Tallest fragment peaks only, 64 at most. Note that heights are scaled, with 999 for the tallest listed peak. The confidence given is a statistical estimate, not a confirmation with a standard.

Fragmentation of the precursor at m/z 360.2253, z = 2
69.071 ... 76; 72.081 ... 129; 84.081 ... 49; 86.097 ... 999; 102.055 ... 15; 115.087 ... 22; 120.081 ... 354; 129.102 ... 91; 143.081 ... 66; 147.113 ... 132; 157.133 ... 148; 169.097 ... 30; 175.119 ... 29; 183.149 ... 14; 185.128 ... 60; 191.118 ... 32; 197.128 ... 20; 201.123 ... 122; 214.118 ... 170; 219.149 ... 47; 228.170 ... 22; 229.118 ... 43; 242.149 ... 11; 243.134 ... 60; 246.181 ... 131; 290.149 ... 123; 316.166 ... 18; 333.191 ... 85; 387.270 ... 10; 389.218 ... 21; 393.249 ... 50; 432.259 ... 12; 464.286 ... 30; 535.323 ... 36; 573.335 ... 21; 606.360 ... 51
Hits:
1. IAAAFVK [99%]
Formula: C35H58N8O8; Monoisotopic mass: 718.4378 Da; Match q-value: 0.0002; Protein's organism: Saccharomyces cerevisiae
Interpreted peaks: 72.08 [imm V]; 84.08 [imm K-NH3]; 86.10 [imm L/I]; 115.09 [int. AA-CO]; 120.08 [imm F]; 129.10 [y1-H2O]; 143.08 [int. AA]; 147.11 [y1]; 157.13 [a2]; 185.13 [b2]; 214.12 [int. AAA]; 228.17 [a3]; 246.18 [y2]; 290.15 [int. AAF]; 389.22 [int. AAFV]; 393.25 [y3]; 464.29 [y4]; 535.32 [y5]; 573.34 [b6]; 606.36 [y6]

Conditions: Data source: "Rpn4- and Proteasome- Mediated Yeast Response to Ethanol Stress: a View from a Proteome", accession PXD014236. The origin of the sample is Saccharomyces cerevisiae. Sample conditions: medium: YPD. The sample was digested using trypsin. Measured on Q Exactive HF.